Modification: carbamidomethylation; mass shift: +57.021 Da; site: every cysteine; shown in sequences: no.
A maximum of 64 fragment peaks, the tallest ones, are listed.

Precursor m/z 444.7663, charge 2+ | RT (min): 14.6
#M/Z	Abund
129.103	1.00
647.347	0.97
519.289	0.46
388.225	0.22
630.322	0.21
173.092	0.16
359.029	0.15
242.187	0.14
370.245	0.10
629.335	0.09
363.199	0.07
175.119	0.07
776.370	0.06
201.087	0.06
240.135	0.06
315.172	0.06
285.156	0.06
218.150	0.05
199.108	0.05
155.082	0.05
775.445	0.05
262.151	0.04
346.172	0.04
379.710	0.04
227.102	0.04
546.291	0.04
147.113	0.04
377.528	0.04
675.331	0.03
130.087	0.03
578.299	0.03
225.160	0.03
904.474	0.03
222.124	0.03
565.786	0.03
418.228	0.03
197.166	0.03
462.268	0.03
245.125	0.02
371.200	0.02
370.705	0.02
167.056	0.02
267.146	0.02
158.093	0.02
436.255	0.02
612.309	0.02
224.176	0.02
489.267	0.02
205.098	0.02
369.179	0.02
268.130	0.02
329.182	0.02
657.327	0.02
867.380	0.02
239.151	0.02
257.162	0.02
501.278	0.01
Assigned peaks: 647.347 (y6), 519.289 (y5), 388.225 (y7²⁺), 630.322 (y6-NH3), 242.187 (b2), 370.245 (b3), 629.335 (y6-H2O), 363.199 (y3), 175.119 (y1), 315.172 (y6-H2O²⁺), 285.156 (QGV internal), 775.445 (y7), 262.151 (y2), 346.172 (y3-NH3), 379.710 (y7-NH3²⁺), 225.160 (b2-NH3), 462.268 (y4), 245.125 (y2-NH3), 158.093 (y1-NH3), 436.255 (precursor-NH3²⁺), 224.176 (b2-H2O), 257.162 (KQ internal), 501.278 (y5-H2O)
Candidate peptides:
#1 LKQGVTSR (prob. 99%)
PTMs: none | Theoretical neutral mass: 887.5189 Da | Mass error: -0.9 ppm | Bonds covered: 7 of 7 | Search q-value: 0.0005 | Taxon: Homo sapiens | Measured neutral mass: 887.518 Da | Stretches of unproven order: none
Another precursor seems to contribute: AEPEKTEGAAEAK, 3+, precursor 444.22. Ions: 147.113 (y1), 201.087 (b2), 218.150 (y2), 418.228 (y4), 489.267 (y5), 546.291 (y6), 675.331 (y7), 904.474 (y9)

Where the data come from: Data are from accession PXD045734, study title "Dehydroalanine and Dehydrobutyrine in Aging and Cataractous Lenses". Taxonomy: Homo sapiens. Cleavage enzyme: trypsin. Note that the data were acquired on Q Exactive with HCD fragmentation.